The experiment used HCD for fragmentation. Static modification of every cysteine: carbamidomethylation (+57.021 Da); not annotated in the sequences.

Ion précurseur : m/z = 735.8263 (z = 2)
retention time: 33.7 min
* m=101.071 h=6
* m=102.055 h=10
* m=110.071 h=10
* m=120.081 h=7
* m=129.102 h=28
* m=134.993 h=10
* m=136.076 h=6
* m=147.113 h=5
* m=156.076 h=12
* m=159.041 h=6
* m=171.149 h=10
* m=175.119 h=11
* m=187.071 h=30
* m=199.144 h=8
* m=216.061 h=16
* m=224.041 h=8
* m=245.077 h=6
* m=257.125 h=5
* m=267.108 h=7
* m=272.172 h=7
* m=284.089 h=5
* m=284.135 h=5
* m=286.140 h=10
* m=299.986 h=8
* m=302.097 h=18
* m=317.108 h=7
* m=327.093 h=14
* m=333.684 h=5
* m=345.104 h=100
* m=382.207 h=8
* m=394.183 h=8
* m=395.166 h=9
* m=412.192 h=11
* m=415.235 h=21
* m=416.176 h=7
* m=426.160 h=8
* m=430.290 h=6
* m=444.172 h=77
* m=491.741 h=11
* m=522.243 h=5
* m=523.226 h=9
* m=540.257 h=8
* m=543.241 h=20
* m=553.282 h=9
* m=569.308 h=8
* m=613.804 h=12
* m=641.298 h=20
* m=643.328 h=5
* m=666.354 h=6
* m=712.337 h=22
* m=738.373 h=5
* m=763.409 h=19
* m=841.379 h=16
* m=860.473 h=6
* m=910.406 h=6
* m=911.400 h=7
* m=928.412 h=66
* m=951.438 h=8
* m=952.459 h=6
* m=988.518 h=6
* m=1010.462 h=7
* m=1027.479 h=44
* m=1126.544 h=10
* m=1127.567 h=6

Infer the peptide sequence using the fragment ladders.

The precursor at m/z 735.8263, charge 2+, has a neutral mass of 1469.638 Da.

Start at 19.018 (water plus a proton) and follow the y series from the C-terminus:
y1 156.076: +137.058 = H
y2 284.135: +128.059 = Q
y3 412.192: +128.057 = Q
y4 540.257: +128.065 = Q
y5 641.298: +101.041 = T
y6 712.337: +71.039 = A
y7 841.379: +129.042 = E
y8 928.412: +87.033 = S
y9 1027.479: +99.067 = V
y10 1126.544: +99.065 = V
Going from the last y ion to the whole peptide (MH+): 344.10 = a gap, left open

Take a proton (1.007) as the start and read the b series from the N-terminus:
b1 159.041: +158.034 = D with the terminal +43.01
b2 216.061: +57.020 = G
b3 345.104: +129.043 = E
b4 444.172: +99.068 = V
b5 543.241: +99.069 = V

Answer: the peptide is [+43.0058]-DGEVVSEATQQQH, with calculated mass 1469.638 Da.

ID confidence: firm, 99%
Annotated peaks: 156.08 -> y1 +H, 284.14 -> y2 +Q, 412.19 -> y3 +Q, 540.26 -> y4 +Q, 641.30 -> y5 +T, 712.34 -> y6 +A, 841.38 -> y7 +E, 928.41 -> y8 +S, 1027.48 -> y9 +V, 1126.54 -> y10 +V, 159.04 -> b1 +[+43.0058]-D, 216.06 -> b2 +G, 345.10 -> b3 +E, 444.17 -> b4 +V, 543.24 -> b5 +V, 267.11 -> y2-NH3, 394.18 -> y3-H2O, 395.17 -> y3-NH3, 522.24 -> y4-H2O, 523.23 -> y4-NH3, 910.41 -> y8-H2O, 1010.46 -> y9-NH3, 327.09 -> b3-H2O, 426.16 -> b4-H2O, 317.11 -> a3, 416.18 -> a4, 171.15 -> internal-VV-CO, 187.07 -> internal-GE, 199.14 -> internal-VV, 257.13 -> internal-QQ, 286.14 -> internal-GEV, 101.07 -> imm. Q, 102.06 -> imm. E, 110.07 -> imm. H